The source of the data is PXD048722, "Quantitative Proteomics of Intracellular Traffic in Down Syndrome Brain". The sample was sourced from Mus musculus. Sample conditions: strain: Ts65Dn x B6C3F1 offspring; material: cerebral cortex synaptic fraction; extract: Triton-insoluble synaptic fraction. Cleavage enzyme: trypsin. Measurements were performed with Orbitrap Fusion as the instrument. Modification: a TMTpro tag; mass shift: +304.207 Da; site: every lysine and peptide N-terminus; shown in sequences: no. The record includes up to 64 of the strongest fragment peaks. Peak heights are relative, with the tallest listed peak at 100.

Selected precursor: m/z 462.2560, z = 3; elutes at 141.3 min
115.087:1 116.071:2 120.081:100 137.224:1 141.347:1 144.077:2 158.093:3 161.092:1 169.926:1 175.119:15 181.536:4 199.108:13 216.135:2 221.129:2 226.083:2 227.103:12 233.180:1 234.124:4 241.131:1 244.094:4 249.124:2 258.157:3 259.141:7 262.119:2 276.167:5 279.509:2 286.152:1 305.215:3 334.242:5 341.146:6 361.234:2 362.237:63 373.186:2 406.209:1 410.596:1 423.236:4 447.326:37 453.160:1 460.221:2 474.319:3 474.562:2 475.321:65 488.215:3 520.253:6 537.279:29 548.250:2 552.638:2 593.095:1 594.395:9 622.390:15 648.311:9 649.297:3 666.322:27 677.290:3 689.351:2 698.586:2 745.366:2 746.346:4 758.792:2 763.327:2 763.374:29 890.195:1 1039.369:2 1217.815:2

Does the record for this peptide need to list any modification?
Modifications to report: none.

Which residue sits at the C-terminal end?
Arginine (R)

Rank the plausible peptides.
GLFPENFTR, confident

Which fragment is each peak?
175.119 (y1), 276.167 (y2), 423.236 (y3), 537.279 (y4), 666.322 (y5), 763.374 (y6), 362.237 (b1), 475.321 (b2), 622.390 (b3), 158.093 (y1-NH3), 258.157 (y2-H2O), 259.141 (y2-NH3), 406.209 (y3-NH3), 520.253 (y4-NH3), 648.311 (y5-H2O), 649.297 (y5-NH3), 745.366 (y6-H2O), 746.346 (y6-NH3), 373.186 (y6-H2O++), 334.242 (a1), 447.326 (a2), 594.395 (a3), 199.108 (internal-PE-CO), 221.129 (internal-FT-CO), 226.083 (internal-EN-H2O), 227.103 (internal-PE), 234.124 (internal-NF-CO), 244.094 (internal-EN), 249.124 (internal-FT), 262.119 (internal-NF), 341.146 (internal-PEN), 488.215 (internal-FPEN), 120.081 (imm(F)), 305.215 (tag ion)